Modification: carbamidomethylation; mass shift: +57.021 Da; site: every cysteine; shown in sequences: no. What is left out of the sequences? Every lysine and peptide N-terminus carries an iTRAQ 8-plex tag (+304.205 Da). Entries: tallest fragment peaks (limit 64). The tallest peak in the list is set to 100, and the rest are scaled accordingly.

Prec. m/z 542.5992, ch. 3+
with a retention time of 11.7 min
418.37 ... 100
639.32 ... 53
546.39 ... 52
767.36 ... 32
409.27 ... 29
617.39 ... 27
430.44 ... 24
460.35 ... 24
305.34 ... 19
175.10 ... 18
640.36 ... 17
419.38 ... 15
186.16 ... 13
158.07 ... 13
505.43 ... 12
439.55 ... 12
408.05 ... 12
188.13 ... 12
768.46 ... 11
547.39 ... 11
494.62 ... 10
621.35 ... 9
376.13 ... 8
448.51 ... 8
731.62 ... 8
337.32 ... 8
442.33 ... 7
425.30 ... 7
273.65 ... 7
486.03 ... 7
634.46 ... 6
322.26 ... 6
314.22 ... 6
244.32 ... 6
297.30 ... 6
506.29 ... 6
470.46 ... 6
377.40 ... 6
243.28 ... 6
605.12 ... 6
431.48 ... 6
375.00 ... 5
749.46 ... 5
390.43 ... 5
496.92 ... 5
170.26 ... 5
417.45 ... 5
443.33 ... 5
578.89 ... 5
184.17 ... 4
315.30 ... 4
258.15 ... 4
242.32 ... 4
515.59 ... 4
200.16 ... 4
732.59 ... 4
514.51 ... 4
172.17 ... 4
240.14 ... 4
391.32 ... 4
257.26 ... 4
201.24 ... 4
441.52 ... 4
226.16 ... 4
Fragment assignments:
mz,ion
418.37,b1
639.32,y5
546.39,b2
767.36,y6
409.27,y3
617.39,b3
430.44,b5++
175.10,y1
640.36,y5 isotope
419.38,b1 isotope
158.07,y1-NH3
505.43,y8++
768.46,y6 isotope
547.39,b2 isotope
494.62,b6++
448.51,y7++
731.62,b4
322.26,y2
390.43,a1
732.59,b4 isotope
Possible peptides:
  IQANQQDDSM(ox)R (99%)
Mods: oxidation on M10
Chemical formula: C57[13C]7H108N21[15N]O25S
Share of listed intensity explained: 61%
Bonds covered: 9 of 10
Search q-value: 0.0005
Neutral mass: 1624.776 Da
Order not fixed by the main ion series: none

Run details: The sample is from Rattus rattus. The sample: material: INS-1E insulinoma cells; strain: INS-1E. The sample was digested using trypsin. Setup: LTQ Orbitrap Velos, CID. Fragments were measured at unit resolution, so match them within 0.5 m/z.